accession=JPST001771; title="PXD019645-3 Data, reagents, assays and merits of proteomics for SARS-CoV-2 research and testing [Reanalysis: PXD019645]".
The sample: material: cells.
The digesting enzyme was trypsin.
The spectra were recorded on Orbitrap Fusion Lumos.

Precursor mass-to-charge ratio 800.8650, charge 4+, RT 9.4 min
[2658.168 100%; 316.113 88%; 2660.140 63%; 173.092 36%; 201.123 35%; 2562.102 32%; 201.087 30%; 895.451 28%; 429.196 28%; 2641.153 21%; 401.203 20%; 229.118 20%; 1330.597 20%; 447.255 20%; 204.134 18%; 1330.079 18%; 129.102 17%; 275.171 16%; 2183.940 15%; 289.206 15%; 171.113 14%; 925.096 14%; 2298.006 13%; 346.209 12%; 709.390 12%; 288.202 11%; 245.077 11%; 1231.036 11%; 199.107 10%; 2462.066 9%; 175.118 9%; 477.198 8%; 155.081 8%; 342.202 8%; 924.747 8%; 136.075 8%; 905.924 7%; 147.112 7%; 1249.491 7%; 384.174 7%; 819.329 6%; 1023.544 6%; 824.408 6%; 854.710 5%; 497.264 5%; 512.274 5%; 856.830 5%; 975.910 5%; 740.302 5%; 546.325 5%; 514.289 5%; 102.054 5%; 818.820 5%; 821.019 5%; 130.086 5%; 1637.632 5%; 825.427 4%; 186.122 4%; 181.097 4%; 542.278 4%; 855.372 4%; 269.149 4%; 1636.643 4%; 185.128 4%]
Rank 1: AEDILPTYDQEDREDEEEKADYVTAAGK (99%)
Modifications: none
Elemental formula: C135H206N34O56
Theoretical neutral mass: 3199.4317 Da
Bond coverage: 18 of 27
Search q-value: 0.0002
Neutral mass: 3199.431 Da
Interpreted peaks: 102.054 [imm(E)] | 129.102 [y1-H2O+] | 130.086 [y1-NH3+] | 136.075 [imm(Y)] | 147.112 [y1+] | 171.113 [internal PT-CO] | 173.092 [a2+] | 181.097 [internal PT-H2O] | 186.122 [y2-H2O+] | 199.107 [internal PT] | 201.087 [b2+] | 201.123 [internal VT] | 204.134 [y2+] | 229.118 [internal DI] | 245.077 [internal ED] | 275.171 [y3+] | 316.113 [b3+] | 342.202 [internal DIL] | 346.209 [y4+] | 401.203 [a4+] | 429.196 [b4+] | 447.255 [y5+] | 477.198 [internal PTYD] | 512.274 [y10++] | 514.289 [a5+] | 542.278 [b5+] | 546.325 [y6+] | 709.390 [y7+] | 821.019 [y21+++] | 824.408 [y8+] | 854.710 [y22+++] | 895.451 [y9+] | 905.924 [y16++] | 924.747 [y24+++] | 1023.544 [y10+] | 1231.036 [y21++] | 1330.079 [y23++] | 2298.006 [y20+] | 2562.102 [y22+] | 2641.153 [y23-H2O+]